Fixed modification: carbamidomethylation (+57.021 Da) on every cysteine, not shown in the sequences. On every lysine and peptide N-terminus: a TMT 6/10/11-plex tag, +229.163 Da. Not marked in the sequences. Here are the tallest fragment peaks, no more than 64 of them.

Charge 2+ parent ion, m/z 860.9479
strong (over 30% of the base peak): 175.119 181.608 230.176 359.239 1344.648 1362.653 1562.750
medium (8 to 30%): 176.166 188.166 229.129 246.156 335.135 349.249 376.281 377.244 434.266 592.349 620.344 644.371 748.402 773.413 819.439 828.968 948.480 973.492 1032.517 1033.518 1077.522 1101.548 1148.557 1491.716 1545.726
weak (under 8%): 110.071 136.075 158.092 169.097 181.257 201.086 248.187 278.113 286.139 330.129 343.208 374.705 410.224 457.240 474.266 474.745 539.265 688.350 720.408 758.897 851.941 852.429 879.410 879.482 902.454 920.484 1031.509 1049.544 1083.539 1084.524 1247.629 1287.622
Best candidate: FGWQAEEAVDIAR
Match probability: 0.99
Also possible: none in contention
Modifications: only the fixed ones; Backbone bonds with an ion: 12 of 12
Annotation: 158.092 y1-17 | 175.119 y1 | 201.086 int(AE) | 229.129 y2-17 | 246.156 y2 | 286.139 int(AVD) | 330.129 int(AEE) | 349.249 a1 | 359.239 y3 | 377.244 b1 | 434.266 b2 | 457.240 y4-17 | 474.266 y4 | 592.349 a3 | 620.344 b3 | 644.371 y6 | 748.402 b4 | 773.413 y7 | 819.439 b5 | 851.941 parent-18^2 | 852.429 parent-17^2 | 902.454 y8 | 920.484 a6 | 948.480 b6 | 973.492 y9 | 1077.522 b7 | 1083.539 y10-18 | 1084.524 y10-17 | 1101.548 y10 | 1148.557 b8 | 1247.629 b9 | 1287.622 y11 | 1344.648 y12 | 1362.653 b10

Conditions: The specimen is from Escherichia coli. Enzyme used for proteolysis: trypsin. How were the spectra acquired? On Orbitrap Fusion, using HCD.